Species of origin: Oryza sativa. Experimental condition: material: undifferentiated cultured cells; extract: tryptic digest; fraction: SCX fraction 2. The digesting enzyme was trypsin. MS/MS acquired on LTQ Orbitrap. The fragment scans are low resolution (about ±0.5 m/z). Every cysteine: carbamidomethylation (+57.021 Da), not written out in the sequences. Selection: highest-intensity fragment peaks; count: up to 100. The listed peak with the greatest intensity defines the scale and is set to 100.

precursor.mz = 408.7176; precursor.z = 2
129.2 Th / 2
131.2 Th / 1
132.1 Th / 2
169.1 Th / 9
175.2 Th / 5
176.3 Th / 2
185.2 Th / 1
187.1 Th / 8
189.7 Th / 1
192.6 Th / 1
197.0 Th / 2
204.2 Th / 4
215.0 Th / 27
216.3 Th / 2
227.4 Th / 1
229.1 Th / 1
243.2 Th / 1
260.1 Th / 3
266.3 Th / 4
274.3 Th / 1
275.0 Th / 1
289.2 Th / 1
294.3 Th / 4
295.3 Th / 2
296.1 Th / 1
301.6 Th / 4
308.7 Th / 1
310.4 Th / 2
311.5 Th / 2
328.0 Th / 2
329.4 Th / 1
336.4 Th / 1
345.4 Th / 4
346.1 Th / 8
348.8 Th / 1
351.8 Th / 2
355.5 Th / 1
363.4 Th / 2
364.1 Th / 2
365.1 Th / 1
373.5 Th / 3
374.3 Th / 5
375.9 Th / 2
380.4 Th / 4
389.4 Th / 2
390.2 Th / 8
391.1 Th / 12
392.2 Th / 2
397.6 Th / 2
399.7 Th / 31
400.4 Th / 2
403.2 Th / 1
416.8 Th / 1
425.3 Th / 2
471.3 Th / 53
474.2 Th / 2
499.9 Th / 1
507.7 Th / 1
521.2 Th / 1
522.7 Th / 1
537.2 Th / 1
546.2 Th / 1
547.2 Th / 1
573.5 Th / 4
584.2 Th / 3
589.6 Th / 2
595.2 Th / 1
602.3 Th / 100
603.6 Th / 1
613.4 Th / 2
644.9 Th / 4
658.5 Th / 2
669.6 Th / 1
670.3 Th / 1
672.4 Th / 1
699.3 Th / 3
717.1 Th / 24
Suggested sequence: VDMPGLGK (confidence 99%)
Modified residues: none | Molecular formula: C35H61N9O11S | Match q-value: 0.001 | Protein's organism: Oryza sativa | Neutral mass: 815.421 Da | Order not shown by the fragments: G5-L6, G7-K8
Peak annotations: [(204.2, "y2"), (374.3, "y4"), (471.3, "y5"), (602.3, "y6"), (301.6, "y6^2"), (717.1, "y7"), (215.0, "b2"), (346.1, "b3"), (613.4, "b6"), (699.3, "y7-H2O"), (328.0, "b3-H2O"), (399.7, "precursor-H2O^2")]